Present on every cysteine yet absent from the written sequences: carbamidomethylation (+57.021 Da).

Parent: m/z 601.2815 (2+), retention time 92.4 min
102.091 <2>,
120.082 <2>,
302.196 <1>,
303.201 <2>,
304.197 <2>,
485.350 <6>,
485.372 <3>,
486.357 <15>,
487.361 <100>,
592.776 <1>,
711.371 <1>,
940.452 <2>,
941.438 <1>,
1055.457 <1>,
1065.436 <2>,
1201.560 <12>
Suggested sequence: FNDNHQEGLK (0.90)
Monoisotopic mass: 1200.5523 Da
Error: -3.2 ppm
Share of listed intensity explained: 13%
Bond coverage: 3 of 9
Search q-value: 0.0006
Organism: Helicobacter pylori
Residues whose order the peaks leave open: F1-N2, D3-N4, H5-L9
Annotated peaks: 120.082 is imm F, 592.776 is prec-17^2, 711.371 is y_6, 940.452 is y_8, 1055.457 is b_9, 1201.560 is prec

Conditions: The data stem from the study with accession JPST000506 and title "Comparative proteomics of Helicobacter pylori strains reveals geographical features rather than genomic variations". The sample: organism: Helicobacter pylori. Digest: trypsin.